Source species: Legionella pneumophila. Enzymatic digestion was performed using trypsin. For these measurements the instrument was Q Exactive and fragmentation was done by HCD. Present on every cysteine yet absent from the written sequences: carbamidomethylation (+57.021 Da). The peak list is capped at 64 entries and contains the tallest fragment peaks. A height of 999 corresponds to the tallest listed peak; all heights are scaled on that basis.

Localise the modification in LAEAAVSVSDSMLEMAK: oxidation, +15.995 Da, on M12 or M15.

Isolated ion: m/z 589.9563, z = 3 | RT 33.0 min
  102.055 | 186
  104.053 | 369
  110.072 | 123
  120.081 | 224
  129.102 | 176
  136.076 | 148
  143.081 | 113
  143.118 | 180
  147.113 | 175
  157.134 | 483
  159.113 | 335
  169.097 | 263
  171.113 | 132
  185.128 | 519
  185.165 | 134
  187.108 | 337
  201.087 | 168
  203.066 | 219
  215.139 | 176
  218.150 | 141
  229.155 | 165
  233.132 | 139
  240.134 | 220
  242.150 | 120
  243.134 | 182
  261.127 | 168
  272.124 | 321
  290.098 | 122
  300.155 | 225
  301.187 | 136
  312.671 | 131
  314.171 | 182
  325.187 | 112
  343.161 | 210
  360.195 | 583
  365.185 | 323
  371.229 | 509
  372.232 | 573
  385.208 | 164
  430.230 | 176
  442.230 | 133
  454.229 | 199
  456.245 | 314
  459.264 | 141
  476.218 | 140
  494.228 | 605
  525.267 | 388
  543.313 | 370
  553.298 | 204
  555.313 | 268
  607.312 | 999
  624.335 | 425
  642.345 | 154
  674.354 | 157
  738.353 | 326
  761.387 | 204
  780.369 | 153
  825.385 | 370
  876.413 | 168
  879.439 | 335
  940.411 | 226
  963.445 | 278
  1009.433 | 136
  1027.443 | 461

A fit to y3 at 365.185, y4 at 494.228 and y5 at 607.312 is obtained with M15 and not with M12. Site assignment: M15 (LAEAAVSVSDSMLEM[+15.9949]AK).

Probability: 0.99
Assigned peaks:
607.31 y5
494.23 y4
185.13 b2
157.13 a2
1027.44 y9
624.34 b7-H2O
543.31 y5-CH4SO
825.39 y7
104.05 imm M
187.11 int(VS)
159.11 int(VS-CO)
738.35 y6
365.19 y3
272.12 int(AEA)
456.25 b5
963.45 y9-CH4SO
555.31 b6
169.10 int(VS-H2O)
940.41 y8
203.07 int(SD)
343.16 int(AEAA)
761.39 y7-CH4SO
102.06 imm E
243.13 int(LE)
314.17 b3
143.12 int(AV-CO)
215.14 int(LE-CO)
430.23 y4-CH4SO
129.10 y1-H2O
147.11 y1
876.41 y8-CH4SO
201.09 int(AE)
385.21 b4
674.35 y6-CH4SO
642.35 b7
218.15 y2
476.22 y4-H2O
1009.43 y9-H2O
301.19 y3-CH4SO
171.11 int(AV)
290.10 int(SDS)
242.15 int(AAV)
143.08 int(AA)